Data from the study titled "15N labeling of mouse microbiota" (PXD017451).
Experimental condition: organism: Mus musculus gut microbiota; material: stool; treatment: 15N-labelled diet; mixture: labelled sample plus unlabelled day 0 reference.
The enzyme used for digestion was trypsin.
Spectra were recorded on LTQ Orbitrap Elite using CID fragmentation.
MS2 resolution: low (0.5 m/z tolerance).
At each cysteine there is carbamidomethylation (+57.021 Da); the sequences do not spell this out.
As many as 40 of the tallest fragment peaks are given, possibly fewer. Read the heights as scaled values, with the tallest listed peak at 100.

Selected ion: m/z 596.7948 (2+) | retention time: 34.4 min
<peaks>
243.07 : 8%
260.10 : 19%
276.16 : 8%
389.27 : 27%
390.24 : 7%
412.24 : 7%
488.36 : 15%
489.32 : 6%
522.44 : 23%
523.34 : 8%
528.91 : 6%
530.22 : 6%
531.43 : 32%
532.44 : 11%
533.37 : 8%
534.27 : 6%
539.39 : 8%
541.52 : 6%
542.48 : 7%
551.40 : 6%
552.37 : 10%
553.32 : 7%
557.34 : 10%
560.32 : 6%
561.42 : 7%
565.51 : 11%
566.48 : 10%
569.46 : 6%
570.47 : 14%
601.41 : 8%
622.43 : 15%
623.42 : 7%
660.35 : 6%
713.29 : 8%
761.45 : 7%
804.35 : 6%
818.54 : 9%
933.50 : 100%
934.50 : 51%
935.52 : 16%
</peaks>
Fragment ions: 276.16 y2 +TR; 389.27 y3 +L; 488.36 y4 +V; 601.41 y5 +L; 761.45 y6 +C; 818.54 y7 +G; 933.50 y8 +N(deam); 531.43 y9++ +Q; 260.10 b2 +MQ; 804.35 b7; 522.44 y9-H2O++; 243.07 b2-NH3; 390.24 y3 iso1; 489.32 y4 iso1; 934.50 y8 iso1
Candidate sequences:
1) MQN(deam)GCLVLTR 0.99
Modifications: deamidation on N3; Chemical formula: C48H85N15O16S2; Explained intensity: 60%; Backbone bonds with an ion: 8 of 9; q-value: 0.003; Precursor neutral mass: 1191.575 Da; Stretches of unproven order: T9-R10